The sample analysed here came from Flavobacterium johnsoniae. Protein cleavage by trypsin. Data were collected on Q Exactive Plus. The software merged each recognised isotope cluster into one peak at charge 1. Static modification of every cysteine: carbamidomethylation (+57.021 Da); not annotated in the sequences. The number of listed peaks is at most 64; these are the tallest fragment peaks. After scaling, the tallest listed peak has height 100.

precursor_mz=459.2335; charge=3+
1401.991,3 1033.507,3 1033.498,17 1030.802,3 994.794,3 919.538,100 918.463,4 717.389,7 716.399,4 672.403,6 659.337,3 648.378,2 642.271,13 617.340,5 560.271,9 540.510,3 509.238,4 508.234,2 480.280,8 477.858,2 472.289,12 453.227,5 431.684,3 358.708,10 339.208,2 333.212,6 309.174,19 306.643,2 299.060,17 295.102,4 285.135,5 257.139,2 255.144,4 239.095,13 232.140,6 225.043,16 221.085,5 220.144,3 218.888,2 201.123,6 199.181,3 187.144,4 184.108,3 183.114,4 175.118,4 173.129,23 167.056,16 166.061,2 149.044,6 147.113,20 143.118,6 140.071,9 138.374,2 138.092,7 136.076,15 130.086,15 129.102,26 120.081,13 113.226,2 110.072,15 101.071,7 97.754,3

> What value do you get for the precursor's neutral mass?
In daltons, 1374.679, from (m/z − 1.00728) × 3.

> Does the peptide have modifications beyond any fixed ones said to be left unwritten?
No modification to report.

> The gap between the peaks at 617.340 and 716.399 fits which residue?
gap=99.059; residue=valine (V); residue mass=99.068

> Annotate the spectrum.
[(101.071, "a1"), (110.072, "immonium H"), (120.081, "immonium F"), (129.102, "y1-H2O"), (130.086, "y1-NH3"), (147.113, "y1"), (309.174, "y5²⁺"), (333.212, "y3"), (358.708, "y6²⁺"), (453.227, "precursor-H2O³⁺"), (480.280, "y4"), (617.340, "y5"), (642.271, "b6-H2O"), (716.399, "y6"), (918.463, "y8"), (1033.498, "y9")]

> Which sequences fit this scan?
QTLDSDVHFSVK 99%

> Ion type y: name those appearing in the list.
y1, y3, y4, y5, y6, y8 and y9.

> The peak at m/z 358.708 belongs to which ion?
Identity of m/z 358.708: y6²⁺ - the last 6 residues (VHFSVK), charge 2+.